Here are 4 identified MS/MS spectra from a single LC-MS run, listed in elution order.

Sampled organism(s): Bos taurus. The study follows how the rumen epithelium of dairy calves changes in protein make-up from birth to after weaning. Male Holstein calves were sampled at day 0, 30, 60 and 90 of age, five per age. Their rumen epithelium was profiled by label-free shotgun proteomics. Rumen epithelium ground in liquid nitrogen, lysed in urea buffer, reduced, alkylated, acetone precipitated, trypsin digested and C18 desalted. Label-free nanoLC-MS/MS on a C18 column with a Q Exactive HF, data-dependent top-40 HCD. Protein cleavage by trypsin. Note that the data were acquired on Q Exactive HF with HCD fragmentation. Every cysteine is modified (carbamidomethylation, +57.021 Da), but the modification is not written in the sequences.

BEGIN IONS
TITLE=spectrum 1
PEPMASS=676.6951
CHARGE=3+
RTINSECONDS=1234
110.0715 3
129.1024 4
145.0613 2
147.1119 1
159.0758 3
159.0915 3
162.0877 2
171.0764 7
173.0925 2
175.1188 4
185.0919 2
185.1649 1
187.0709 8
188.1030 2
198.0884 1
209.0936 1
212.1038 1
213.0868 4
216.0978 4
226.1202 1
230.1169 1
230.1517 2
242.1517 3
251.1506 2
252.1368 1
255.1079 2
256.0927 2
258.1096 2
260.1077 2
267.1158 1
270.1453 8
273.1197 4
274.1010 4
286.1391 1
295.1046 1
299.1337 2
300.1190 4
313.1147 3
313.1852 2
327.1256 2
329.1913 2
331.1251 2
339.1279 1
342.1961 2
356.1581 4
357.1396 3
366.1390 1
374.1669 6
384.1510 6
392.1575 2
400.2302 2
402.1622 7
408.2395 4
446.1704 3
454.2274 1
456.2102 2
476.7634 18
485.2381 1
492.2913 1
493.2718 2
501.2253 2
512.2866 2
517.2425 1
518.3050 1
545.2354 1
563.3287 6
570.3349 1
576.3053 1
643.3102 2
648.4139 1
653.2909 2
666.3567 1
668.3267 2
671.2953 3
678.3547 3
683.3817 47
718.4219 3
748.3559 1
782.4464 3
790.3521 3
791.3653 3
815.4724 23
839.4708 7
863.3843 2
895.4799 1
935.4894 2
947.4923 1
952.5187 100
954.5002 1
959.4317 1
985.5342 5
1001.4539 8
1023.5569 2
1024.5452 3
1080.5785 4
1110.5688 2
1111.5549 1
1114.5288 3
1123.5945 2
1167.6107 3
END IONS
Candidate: ATSGTKEDPNLVPSITNKR
How sure: good, 90%
Close rivals: n/a
Formula: C85H146N26O31
Share of listed intensity explained: 13%
Bond coverage: 8 of 18
Fragment assignments: {"y7": 815.4724, "b10": 1001.4539, "y7++": 408.2395, "y1": 175.1188, "b11": 1114.5288, "b8": 790.3521, "y6": 718.4219, "y3-NH3": 400.2302, "b10++": 501.2253, "b2": 173.0925, "b4-H2O": 299.1337, "y4": 518.3050}

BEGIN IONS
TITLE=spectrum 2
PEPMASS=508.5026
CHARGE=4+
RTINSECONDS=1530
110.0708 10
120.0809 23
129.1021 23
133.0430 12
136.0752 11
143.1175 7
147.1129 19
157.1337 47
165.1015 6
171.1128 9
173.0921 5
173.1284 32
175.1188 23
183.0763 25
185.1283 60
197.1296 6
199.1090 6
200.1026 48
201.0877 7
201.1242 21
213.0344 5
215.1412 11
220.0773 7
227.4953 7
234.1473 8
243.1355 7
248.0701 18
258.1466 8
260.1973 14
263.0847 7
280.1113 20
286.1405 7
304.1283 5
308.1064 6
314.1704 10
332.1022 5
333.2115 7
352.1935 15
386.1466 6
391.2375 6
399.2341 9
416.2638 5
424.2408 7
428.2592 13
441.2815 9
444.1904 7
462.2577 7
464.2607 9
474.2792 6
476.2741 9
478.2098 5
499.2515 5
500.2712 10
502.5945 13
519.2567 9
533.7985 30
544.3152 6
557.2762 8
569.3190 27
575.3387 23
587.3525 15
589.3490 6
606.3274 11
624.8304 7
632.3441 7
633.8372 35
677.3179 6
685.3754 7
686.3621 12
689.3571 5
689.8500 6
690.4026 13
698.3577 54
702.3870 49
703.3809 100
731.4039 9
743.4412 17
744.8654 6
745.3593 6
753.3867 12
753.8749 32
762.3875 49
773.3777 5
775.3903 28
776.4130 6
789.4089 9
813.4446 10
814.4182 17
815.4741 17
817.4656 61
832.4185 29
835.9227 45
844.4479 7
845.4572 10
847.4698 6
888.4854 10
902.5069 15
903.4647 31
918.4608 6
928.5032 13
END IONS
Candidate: LSCFQEEAPRPHYQLR
How sure: firm, 99%
Close rivals: n/a
Formula: C89H135N27O26S
Share of listed intensity explained: 29%
Bond coverage: 10 of 15
Fragment assignments: {"y11++": 698.3577, "y12++": 762.3875, "y13++": 835.9227, "y10++": 633.8372, "a2": 173.1284, "y12-NH3++": 753.8749, "y8++": 533.7985, "y9++": 569.3190, "Imm-F": 120.0809, "y1": 175.1188, "b2": 201.1242, "Imm-C(cam)": 133.0430, "y12-H2O++": 753.3867, "Imm-Y": 136.0752, "y6": 813.4446, "Imm-H": 110.0708, "y3-NH3": 399.2341, "y10-H2O++": 624.8304, "y11-NH3++": 689.8500, "y3": 416.2638, "y11-H2O++": 689.3571}

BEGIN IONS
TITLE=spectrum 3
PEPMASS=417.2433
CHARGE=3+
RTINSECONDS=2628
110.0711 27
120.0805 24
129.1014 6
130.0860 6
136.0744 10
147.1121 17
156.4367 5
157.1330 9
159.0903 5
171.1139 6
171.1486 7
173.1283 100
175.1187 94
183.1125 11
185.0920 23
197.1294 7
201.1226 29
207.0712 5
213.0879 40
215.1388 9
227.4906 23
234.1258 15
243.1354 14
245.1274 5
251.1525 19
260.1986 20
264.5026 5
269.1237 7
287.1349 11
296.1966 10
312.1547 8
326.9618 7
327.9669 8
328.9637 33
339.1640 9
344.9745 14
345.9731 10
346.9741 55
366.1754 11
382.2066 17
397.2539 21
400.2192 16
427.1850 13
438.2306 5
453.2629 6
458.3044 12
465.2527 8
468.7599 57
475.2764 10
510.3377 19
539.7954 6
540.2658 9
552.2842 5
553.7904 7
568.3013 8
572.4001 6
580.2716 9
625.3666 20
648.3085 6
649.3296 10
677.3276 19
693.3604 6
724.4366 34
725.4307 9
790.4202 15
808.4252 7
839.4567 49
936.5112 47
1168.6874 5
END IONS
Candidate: ISIPDVDLHLK
How sure: firm, 99%
Close rivals: n/a
Formula: C57H96N14O17
Share of listed intensity explained: 42%
Bond coverage: 8 of 10
Fragment assignments: {"a2": 173.1283, "y8++": 468.7599, "y7": 839.4567, "y8": 936.5112, "y6": 724.4366, "b2": 201.1226, "Imm-H": 110.0711, "y3": 397.2539, "y2": 260.1986, "internal PDVDLH": 677.3276, "y4": 510.3377, "y1": 147.1121, "b2-H2O": 183.1125, "internal DLH": 366.1754, "b3-H2O": 296.1966, "internal PDVDL": 540.2658, "internal PDV": 312.1547, "y1-NH3": 130.0860, "y1-H2O": 129.1014}

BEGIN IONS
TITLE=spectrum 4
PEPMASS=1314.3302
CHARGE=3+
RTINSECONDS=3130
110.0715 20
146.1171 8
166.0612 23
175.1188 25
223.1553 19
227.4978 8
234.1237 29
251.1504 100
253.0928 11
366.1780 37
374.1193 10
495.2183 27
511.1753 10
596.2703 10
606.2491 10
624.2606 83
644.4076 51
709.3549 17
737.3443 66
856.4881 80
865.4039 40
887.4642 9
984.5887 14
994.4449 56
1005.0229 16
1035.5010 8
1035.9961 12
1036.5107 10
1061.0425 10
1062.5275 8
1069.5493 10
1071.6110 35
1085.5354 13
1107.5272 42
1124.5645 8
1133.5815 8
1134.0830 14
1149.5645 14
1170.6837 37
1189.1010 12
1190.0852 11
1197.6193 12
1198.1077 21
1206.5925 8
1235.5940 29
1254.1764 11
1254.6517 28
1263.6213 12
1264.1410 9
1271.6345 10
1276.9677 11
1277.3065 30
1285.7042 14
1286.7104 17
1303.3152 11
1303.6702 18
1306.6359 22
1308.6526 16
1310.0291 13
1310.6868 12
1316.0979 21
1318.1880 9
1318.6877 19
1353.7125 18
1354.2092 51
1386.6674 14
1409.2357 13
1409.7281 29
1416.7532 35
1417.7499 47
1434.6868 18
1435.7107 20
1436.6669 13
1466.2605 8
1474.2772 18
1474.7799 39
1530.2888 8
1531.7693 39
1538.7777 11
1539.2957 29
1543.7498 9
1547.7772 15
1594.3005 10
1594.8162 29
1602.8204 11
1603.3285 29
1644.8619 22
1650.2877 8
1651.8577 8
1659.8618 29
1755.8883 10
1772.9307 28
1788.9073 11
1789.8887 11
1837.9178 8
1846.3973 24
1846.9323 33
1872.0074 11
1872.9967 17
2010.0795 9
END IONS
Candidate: LHDEEIQELQAQIQEQHVQIDMDVSKPDLTAALR
How sure: firm, 99%
Close rivals: n/a
Formula: C168H274N48O59S
Share of listed intensity explained: 71%
Bond coverage: 26 of 33
Fragment assignments: {"b2": 251.1504, "b5": 624.2606, "y8": 856.4881, "b6": 737.3443, "b8": 994.4449, "y24++ iso1": 1354.2092, "y6": 644.4076, "y25++": 1417.7499, "b9": 1107.5272, "b7": 865.4039, "y26++ iso1": 1474.7799, "y14": 1531.7693, "b3": 366.1780, "y11": 1170.6837, "y13": 1416.7532, "y10": 1071.6110, "y28++ iso1": 1603.3285, "b10": 1235.5940, "y25-NH3++ iso1": 1409.7281, "y16": 1772.9307, "b4": 495.2183, "y1": 175.1188, "y15": 1644.8619, "b11": 1306.6359, "Imm-H": 110.0715, "b24++": 1435.7107, "a2": 223.1553, "y23++ iso1": 1318.6877, "y24++": 1353.7125, "y26++": 1474.2772, "b12": 1434.6868, "a6": 709.3549, "y17 iso1": 1872.9967, "y12 iso1": 1286.7104, "p-NH3+++": 1308.6526, "y18++": 1005.0229, "b13": 1547.7772, "y9": 984.5887, "y12": 1285.7042, "y20++ iso1": 1134.0830, "y25-NH3++": 1409.2357, "y21-NH3++": 1189.1010, "b17++ iso1": 1035.9961, "y21++": 1197.6193, "y28++": 1602.8204, "y17": 1872.0074, "y27++": 1538.7777, "internal HD": 253.0928, "y28-NH3++": 1594.3005, "a5": 596.2703, "internal DEE": 374.1193, "b5-H2O": 606.2491, "internal HDEE": 511.1753, "y16-NH3": 1755.8883, "y23++": 1318.1880, "y20++": 1133.5815, "b17++": 1035.5010, "y20-H2O++": 1124.5645, "y27-NH3++": 1530.2888}